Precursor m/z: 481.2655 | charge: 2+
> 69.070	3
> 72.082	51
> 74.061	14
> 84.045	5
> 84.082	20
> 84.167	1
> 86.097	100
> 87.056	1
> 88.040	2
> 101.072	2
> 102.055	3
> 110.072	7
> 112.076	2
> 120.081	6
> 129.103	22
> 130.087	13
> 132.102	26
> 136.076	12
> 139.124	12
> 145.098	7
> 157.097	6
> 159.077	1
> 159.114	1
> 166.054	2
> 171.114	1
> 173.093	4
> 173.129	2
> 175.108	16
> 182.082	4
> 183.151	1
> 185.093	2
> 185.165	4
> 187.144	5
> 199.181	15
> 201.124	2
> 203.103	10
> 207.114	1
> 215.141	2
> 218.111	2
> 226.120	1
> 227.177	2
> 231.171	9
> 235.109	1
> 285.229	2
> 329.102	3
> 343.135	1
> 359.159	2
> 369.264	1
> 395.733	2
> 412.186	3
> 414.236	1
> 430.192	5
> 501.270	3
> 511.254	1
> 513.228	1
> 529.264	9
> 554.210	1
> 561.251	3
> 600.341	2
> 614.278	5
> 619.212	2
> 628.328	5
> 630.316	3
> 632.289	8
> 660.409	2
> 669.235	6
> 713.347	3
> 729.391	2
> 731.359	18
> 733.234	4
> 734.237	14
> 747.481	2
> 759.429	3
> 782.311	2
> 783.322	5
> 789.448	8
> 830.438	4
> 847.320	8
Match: TTDDKAVVL - near certain, 99%
Mods: none; Elemental formula: C41H72N10O16; Precursor error: +3.8 ppm; Matched intensity: 54%; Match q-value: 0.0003; Source protein: FAD-dependent oxidoreductase domain-containing protein 1 (FOXRED1, Q96CU9); Observed mass: 960.516 Da; Order not fixed by the main ion series: D3-K5
Peak annotations: 72.082 (imm(V)); 74.061 (a_1); 84.082 (imm(K-NH3)); 86.097 (imm(L/I)); 88.040 (imm(D)); 132.102 (y_1); 171.114 (internal AV); 175.108 (a_2); 185.093 (b_2-H2O); 203.103 (b_2); 231.171 (y_2); 359.159 (internal DDK); 414.236 (internal DKAV); 430.192 (internal DDKA); 561.251 (b_5); 614.278 (b_6-H2O); 632.289 (b_6); 713.347 (b_7-H2O); 731.359 (b_7); 759.429 (y_7)

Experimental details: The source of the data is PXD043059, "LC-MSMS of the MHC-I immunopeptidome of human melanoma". The sample is from Homo sapiens. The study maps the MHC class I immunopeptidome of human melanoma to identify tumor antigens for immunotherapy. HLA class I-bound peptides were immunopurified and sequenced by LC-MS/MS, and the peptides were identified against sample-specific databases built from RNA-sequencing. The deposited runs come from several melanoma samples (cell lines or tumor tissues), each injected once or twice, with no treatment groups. Sample conditions: extract: MHC class I immunoprecipitated peptides. Digestion enzyme: none used. Data were collected on orbitrap.